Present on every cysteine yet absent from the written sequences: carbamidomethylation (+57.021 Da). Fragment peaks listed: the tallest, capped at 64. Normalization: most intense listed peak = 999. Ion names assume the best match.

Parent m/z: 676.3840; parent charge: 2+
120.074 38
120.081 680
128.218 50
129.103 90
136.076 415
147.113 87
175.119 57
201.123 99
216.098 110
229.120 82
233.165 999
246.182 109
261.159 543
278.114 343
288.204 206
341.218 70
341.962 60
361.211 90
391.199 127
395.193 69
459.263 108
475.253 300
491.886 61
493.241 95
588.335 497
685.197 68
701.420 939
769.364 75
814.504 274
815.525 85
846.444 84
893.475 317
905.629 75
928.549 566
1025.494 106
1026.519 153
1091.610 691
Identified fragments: imm. F = 120.081, y1-H2O = 129.103, imm. Y = 136.076, y1 = 147.113, a2 = 233.165, y2 = 246.182, b2 = 261.159, int YN = 278.114, int NII = 341.218, y3 = 361.211, int LYN = 391.199, y4 = 475.253, y5 = 588.335, y6 = 701.420, y7 = 814.504, y8 = 928.549, y9 = 1091.610
Assignment: FLYNIIINDVK (confidence 0.99)
Modified residues: none | Precursor error: -1.0 ppm | Matched intensity: 77% | Bond coverage: 9 of 10 | Order not fixed by the main ion series: F1-L2

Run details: The study covers Spodoptera frugiperda and Trichoplusia ni. Experimental condition: strain: High Five; material: cells; extract: tryptic peptides, high pH reversed-phase prefractionated; method: MaxQuant Andromeda peak list, HCD FTMS. Protease used: trypsin. These are deconvoluted peaks, so an ion of higher charge, the precursor included, can appear at its 1+ m/z.